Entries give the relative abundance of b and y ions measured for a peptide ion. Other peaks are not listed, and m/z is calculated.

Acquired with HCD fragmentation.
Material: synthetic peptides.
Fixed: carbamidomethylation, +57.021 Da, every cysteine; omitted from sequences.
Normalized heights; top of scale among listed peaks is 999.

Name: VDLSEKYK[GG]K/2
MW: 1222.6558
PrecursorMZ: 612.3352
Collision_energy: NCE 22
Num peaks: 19
147.113 80 y1
215.103 80 b2
328.187 70 b3
389.251 50 y2
415.219 40 b4
448.745 80 y6²⁺
505.287 999 y7²⁺
539.282 30 b8²⁺
544.261 40 b5
552.314 110 y3
562.801 290 y8²⁺
672.356 30 b6
680.409 100 y4
809.452 70 y5
835.420 30 b7
896.484 170 y6
1009.568 60 y7
1077.557 90 b8
1124.595 10 y8

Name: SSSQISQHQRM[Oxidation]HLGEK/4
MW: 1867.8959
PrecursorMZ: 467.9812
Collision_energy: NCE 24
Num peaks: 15
147.113 20 y1
175.071 180 b2
390.162 10 b4
456.226 150 y11³⁺
493.921 180 y12³⁺
507.761 20 y8²⁺
536.607 90 y13³⁺
565.618 999 y14³⁺
574.937 10 b15³⁺
576.291 30 y9²⁺
594.629 260 y15³⁺
640.320 20 y10²⁺
683.836 140 y11²⁺
740.378 170 y12²⁺
804.407 10 y13²⁺

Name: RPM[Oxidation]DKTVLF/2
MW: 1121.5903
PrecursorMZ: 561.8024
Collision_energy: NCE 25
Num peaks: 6
279.170 333 y2
422.721 200 b7²⁺
479.263 999 b8²⁺
644.318 67 b5
745.366 67 b6
844.435 266 b7

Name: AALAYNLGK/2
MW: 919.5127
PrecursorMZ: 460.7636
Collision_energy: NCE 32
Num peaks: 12
143.081 370 b2
147.113 40 y1
204.134 190 y2
256.166 260 b3
317.218 220 y3
327.203 30 b4
389.727 50 y7²⁺
431.261 210 y4
594.325 699 y5
665.362 999 y6
778.446 440 y7
849.483 80 y8

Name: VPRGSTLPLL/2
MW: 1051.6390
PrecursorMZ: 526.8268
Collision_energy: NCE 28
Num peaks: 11
132.102 70 y1
197.128 30 b2
245.186 40 y2
342.239 400 y3
356.211 40 b7²⁺
404.737 420 b8²⁺
461.279 70 b9²⁺
598.331 40 b6
711.415 999 b7
808.468 30 b8
921.552 170 b9

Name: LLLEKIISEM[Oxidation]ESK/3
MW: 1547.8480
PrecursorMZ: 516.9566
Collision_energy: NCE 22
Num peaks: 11
227.175 170 b2
540.784 30 y9²⁺
597.397 20 b5
605.305 80 y10²⁺
658.363 10 b11²⁺
661.847 999 y11²⁺
710.481 30 b6
718.389 170 y12²⁺
726.297 60 y6
839.382 30 y7
952.466 20 y8

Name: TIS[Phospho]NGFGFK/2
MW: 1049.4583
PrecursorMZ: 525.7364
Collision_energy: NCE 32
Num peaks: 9
147.113 669 y1
215.139 699 b2
294.181 290 y2
351.203 689 y3
382.137 130 b3
498.271 280 y4
555.293 410 y5
669.336 390 y6
836.334 999 y7

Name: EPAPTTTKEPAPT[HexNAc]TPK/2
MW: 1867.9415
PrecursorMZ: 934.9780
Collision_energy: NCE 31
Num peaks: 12
227.103 50 b2
244.166 999 y2
298.140 50 b3
345.213 210 y3
746.393 60 y5
786.412 280 y13²⁺
826.430 190 b8
870.457 60 y15²⁺
914.483 150 y7
955.473 120 b9
1123.563 190 b11
1171.620 70 y9

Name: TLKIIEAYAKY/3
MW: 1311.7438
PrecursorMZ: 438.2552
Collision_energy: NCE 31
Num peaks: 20
182.081 430 y1
215.139 290 b2
272.642 270 y4²⁺
308.160 50 y5²⁺
310.176 999 y2
343.234 260 b3
349.726 70 b6²⁺
381.213 929 y3
385.245 10 b7²⁺
456.318 809 b4
544.277 509 y4
549.813 160 y9²⁺
569.402 250 b5
606.355 20 y10²⁺
615.314 400 y5
698.445 140 b6
744.356 140 y6
769.482 70 b7
857.440 90 y7
970.524 60 y8

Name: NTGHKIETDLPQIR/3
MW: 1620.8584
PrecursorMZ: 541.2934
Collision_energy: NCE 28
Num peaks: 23
175.119 50 y1
257.161 240 y4²⁺
288.203 30 y2
313.703 50 y5²⁺
326.182 30 b6²⁺
390.704 90 b7²⁺
416.262 60 y3
441.227 40 b8²⁺
498.741 170 b9²⁺
513.314 999 y4
538.273 50 b5
555.283 130 b10²⁺
626.398 160 y5
651.357 60 b6
724.381 20 b13²⁺
741.425 150 y6
754.415 90 y13²⁺
780.400 70 b7
842.473 120 y7
881.448 30 b8
971.516 60 y8
996.474 100 b9
1109.559 60 b10

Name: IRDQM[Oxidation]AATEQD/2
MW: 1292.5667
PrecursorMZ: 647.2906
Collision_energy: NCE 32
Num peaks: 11
134.045 150 y1
262.103 559 y2
330.660 120 b5²⁺
366.179 290 b6²⁺
452.221 160 b8²⁺
513.278 130 b4
660.313 340 b5
731.350 579 b6
802.388 999 b7
903.435 619 b8
1032.478 699 b9

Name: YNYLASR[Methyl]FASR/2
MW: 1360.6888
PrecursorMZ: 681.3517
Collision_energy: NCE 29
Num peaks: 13
175.119 589 y1
262.151 70 y2
278.114 999 b2
333.188 70 y3
404.725 70 y7²⁺
441.177 639 b3
480.257 190 y4
542.799 230 y9²⁺
554.261 140 b4
599.820 50 y10²⁺
882.447 80 b7
1100.552 180 b9
1187.584 549 b10

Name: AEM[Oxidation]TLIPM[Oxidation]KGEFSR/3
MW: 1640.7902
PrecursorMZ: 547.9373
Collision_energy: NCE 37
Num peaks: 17
175.119 80 y1
201.087 250 b2
262.151 30 y2
348.122 70 b3
409.219 120 y3
435.711 130 y7²⁺
449.170 30 b4
484.237 999 y8²⁺
540.779 100 y9²⁺
562.254 20 b5
595.283 440 y5
597.321 20 y10²⁺
647.845 20 y11²⁺
723.378 310 y6
870.414 50 y7
967.467 320 y8
1080.551 20 y9

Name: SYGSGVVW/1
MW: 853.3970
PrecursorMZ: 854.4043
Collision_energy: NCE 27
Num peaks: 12
205.097 162 y1
251.103 88 b2
304.166 470 y2
308.124 103 b3
395.156 88 b4
403.234 29 y3
452.178 235 b5
460.255 29 y4
547.287 29 y5
551.246 999 b6
604.309 206 y6
650.314 411 b7